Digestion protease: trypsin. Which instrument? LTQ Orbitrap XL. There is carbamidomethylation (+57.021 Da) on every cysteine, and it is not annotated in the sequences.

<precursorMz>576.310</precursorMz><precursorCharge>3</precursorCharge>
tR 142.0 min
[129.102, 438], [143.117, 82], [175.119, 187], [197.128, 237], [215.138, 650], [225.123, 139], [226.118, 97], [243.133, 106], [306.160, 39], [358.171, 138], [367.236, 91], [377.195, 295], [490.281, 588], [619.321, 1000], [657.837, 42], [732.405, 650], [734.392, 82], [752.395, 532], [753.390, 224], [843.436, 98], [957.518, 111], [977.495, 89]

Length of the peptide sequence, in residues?
15 residues in total.

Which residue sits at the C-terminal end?
Arginine, written R.

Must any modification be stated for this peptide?
No, none to report.

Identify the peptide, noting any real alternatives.
ELGIKNDPQLELAMR
Estimated probability: 0.99

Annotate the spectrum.
175.119  y1
215.138  a2
225.123  b2-H2O
226.118  internal-PQ
243.133  b2
306.160  y2
358.171  internal-KND
377.195  y3
490.281  y4
619.321  y5
657.837  y11++
732.405  y6
734.392  y13-NH3++
752.395  b7-H2O
843.436  y7-NH3
957.518  y8
977.495  b9-H2O

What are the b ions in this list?
b2.